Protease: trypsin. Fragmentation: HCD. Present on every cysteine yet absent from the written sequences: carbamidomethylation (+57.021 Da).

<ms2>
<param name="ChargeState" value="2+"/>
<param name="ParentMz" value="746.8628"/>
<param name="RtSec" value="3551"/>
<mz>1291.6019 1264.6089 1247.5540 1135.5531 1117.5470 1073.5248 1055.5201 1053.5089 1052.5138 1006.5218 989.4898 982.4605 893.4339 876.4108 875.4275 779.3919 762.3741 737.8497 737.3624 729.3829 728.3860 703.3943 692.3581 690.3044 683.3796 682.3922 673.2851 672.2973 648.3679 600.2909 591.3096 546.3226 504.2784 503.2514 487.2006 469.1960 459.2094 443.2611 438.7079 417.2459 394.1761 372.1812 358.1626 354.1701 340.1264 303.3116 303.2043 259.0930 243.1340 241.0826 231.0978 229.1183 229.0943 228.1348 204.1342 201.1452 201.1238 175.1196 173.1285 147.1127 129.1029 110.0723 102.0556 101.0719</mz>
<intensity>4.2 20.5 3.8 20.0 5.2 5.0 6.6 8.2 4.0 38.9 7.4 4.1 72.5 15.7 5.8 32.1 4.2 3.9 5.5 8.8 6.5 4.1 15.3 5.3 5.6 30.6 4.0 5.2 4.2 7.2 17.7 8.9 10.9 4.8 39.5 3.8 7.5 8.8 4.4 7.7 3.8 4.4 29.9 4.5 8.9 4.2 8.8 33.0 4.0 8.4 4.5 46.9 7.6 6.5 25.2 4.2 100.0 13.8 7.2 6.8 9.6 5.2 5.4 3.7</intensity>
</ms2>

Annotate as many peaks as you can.
147.1127: y1 +K; 204.1342: y2 +G; 303.2043: y3 +V; 417.2459: y4 +N; 504.2784: y5 +S; 591.3096: y6 +S; 692.3581: y7 +T; 779.3919: y8 +S; 893.4339: y9 +N; 1006.5218: y10 +I; 1135.5531: y11 +E; 1264.6089: y12 +E; 229.1183: b2 +DI; 358.1626: b3 +E; 487.2006: b4 +E; 600.2909: b5 +I; 129.1029: y1-H2O; 762.3741: y8-NH3; 875.4275: y9-H2O; 876.4108: y9-NH3; 438.7079: y9-NH3++; 989.4898: y10-NH3; 1117.5470: y11-H2O; 469.1960: b4-H2O; 201.1238: a2; 459.2094: a4; 737.8497: p-H2O++; 228.1348: internal IN; 231.0978: internal EE-CO; 241.0826: internal EE-H2O; 243.1340: internal IE; 259.0930: internal EE; 102.0556: imm. E

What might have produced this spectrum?
1. DIEEINSTSSNVGK (very strong)

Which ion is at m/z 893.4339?
Identity of m/z 893.4339: y9 - the last 9 residues (NSTSSNVGK), charge 1+.